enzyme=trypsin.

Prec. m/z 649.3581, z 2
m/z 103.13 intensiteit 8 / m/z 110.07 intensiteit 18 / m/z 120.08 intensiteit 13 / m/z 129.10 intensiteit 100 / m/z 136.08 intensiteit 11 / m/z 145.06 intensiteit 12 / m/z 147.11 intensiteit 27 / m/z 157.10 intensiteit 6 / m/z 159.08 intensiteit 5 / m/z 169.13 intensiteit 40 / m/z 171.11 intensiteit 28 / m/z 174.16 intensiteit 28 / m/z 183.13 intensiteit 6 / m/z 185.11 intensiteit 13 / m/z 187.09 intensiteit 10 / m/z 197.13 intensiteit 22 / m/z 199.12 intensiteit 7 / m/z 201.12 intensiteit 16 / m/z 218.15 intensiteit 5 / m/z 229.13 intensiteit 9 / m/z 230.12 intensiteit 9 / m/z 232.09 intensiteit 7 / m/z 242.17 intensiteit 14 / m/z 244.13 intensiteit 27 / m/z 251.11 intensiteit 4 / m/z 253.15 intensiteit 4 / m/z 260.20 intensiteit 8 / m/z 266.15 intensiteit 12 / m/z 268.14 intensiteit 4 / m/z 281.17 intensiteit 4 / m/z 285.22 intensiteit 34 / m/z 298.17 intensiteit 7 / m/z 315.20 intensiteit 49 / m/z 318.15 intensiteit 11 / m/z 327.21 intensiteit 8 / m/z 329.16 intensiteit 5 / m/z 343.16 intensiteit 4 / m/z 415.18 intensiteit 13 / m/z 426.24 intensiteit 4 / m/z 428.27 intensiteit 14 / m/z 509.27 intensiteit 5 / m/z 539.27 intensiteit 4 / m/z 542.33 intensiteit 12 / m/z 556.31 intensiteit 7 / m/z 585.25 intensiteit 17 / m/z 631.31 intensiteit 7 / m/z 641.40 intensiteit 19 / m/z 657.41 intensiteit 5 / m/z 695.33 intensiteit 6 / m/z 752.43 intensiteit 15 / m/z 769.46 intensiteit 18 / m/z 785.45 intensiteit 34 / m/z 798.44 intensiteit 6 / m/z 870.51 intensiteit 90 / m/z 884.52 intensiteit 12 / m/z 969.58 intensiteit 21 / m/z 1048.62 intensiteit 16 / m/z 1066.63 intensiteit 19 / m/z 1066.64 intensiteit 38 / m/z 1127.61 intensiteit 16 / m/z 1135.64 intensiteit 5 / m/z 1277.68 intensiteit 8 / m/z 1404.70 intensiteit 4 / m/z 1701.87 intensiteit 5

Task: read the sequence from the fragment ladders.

For the precursor at m/z 649.3581 in charge state 2+, the neutral mass is 1296.702 Da.

For the y series, read from the C-terminus and start from water plus a proton (19.018):
y1 147.11: +128.09 = K
y2 218.15: +71.04 = A
y3 315.20: +97.05 = P
y5 542.33: +227.13 = a gap consistent with A + R, or L/I + N, or Q + V
y6 641.40: +99.07 = V
y7 769.46: +128.06 = Q
y8 870.51: +101.05 = T
y9 969.58: +99.07 = V
y10 1066.63: +97.05 = P
From the final y ion to the full peptide (MH+): 231.08 = a gap consistent with C + Q

b-ion series, N-terminus onward, starting at 1.007 (a proton):
b2 145.06: +144.05 = a gap consistent with G + S
b3 232.09: +87.03 = S

Partial sequence: [144.05]SPVTQV[227.13]PAK.

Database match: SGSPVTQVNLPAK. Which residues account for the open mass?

144.05 = SG (calculated 144.053)
227.13 = NL (calculated 227.127)
Total: 1296.704 Da calculated, 1296.702 Da from the precursor.

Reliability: 99%
Peak labels: 129.10 = y1-H2O, 145.06 = b2, 147.11 = y1, 218.15 = y2, 232.09 = b3, 315.20 = y3, 426.24 = int(PVTQ), 542.33 = y5, 641.40 = y6, 752.43 = y7-NH3, 769.46 = y7, 870.51 = y8, 969.58 = y9, 1048.62 = y10-H2O, 1066.63 = y10, 1135.64 = y11-H2O